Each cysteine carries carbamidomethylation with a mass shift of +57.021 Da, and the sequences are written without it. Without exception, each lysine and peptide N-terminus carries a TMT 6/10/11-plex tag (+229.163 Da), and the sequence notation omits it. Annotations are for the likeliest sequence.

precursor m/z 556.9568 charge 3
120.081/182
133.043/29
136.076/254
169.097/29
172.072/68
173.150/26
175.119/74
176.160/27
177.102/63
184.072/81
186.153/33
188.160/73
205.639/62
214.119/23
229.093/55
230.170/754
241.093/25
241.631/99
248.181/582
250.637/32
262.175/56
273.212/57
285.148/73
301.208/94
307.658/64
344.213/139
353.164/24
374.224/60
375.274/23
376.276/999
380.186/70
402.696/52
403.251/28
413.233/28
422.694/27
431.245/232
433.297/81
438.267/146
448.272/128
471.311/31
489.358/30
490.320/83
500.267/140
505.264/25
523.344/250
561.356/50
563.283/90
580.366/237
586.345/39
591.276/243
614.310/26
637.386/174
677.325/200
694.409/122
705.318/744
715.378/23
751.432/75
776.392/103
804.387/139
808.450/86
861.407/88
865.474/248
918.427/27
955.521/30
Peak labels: 376.276 is y1 +K, 523.344 is y2 +F, 262.175 is y2++, 580.366 is y3 +G, 637.386 is y4 +G, 694.409 is y5 +G, 751.432 is y6 +G, 808.450 is y7 +G, 865.474 is y8 +G, 344.213 is b1 +N, 431.245 is b2 +S, 591.276 is b3 +C, 705.318 is b4 +N, 804.387 is b5 +V, 861.407 is b6 +G, 918.427 is b7 +G, 413.233 is b2-H2O, 403.251 is a2, 563.283 is a3, 677.325 is a4, 776.392 is a5, 172.072 is int. GGG, 214.119 is int. NV, 229.093 is int. GGGG, 120.081 is F immonium, 133.043 is C(cam) immonium, 230.170 is whole tag
Interpretation: NSCNVGGGGGGFK
How sure: 99%
Close rivals: nothing close
Mods: only the fixed ones | Molecular formula: C64[13C]8H115N19[15N]2O22S | Monoisotopic mass: 1667.8455 Da | Precursor error: +1.8 ppm | Explained intensity: 66% | Backbone bonds with an ion: 12 of 12 | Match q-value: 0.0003 | Protein: 7SK snRNA methylphosphate capping enzyme (MEPCE, Q7L2J0) | Protein positions: 151-163 | Precursor neutral mass: 1667.849 Da | Residues whose order the peaks leave open: none

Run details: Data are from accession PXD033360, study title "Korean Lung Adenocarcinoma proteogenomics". Sample source (organism): Homo sapiens. Conditions of this sample: material: lung tissue; clinical group: never-smoker lung adenocarcinoma without EGFR or ALK alteration; extract: tryptic peptides, high-pH reversed-phase fraction, global proteome; fraction: 22. Enzyme: trypsin. The fragmentation method was HCD, and the measurements were made on Q Exactive.